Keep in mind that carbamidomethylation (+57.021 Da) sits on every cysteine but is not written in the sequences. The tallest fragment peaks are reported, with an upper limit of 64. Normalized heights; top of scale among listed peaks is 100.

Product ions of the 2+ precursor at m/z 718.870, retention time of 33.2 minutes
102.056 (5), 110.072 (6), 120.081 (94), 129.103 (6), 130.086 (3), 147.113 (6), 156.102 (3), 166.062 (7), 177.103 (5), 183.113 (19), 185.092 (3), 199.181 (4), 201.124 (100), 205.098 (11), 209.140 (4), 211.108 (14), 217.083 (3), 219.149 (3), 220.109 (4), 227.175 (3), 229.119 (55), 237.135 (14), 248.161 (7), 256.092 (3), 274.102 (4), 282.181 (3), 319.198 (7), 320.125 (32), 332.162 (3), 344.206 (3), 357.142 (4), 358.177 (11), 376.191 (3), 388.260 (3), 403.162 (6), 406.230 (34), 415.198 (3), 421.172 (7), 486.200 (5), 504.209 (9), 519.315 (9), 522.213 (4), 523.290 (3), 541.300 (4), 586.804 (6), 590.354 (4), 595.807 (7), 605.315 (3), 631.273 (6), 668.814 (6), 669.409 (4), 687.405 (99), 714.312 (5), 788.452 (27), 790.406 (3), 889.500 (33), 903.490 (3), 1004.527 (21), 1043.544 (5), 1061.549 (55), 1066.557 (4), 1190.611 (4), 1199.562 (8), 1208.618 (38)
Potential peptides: {"EVFGDTTPAISATK": 0.99}
PTMs: none | Share of listed intensity explained: 83% | Bond coverage: 12 of 13 | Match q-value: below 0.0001 | Taxon: Photorhabdus laumondii | Neutral mass: 1435.725 Da | Stretches of unproven order: E1-V2
Fragment ions:
  102.056 a1+
  120.081 immonium F
  129.103 y1-H2O+
  130.086 y1-NH3+
  147.113 y1+
  177.103 int FG-CO
  201.124 a2+
  205.098 int FG
  211.108 b2-H2O+
  217.083 int DT
  229.119 b2+
  248.161 y2+
  256.092 int GDT-H2O
  274.102 int GDT
  282.181 int PAI
  319.198 y3+
  320.125 int FGD
  344.206 y7++
  358.177 b3-H2O+
  376.191 b3+
  406.230 y4+
  415.198 b4-H2O+
  421.172 int FGDT
  519.315 y5+
  541.300 int PAISAT
  590.354 y6+
  595.807 y12-H2O++
  631.273 b6-H2O+
  687.405 y7+
  788.452 y8+
  889.500 y9+
  1004.527 y10+
  1043.544 y11-H2O+
  1061.549 y11+
  1190.611 y12-H2O+
  1208.618 y12+

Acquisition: Source organism: Photorhabdus laumondii. Digested with trypsin. Which instrument? Q Exactive.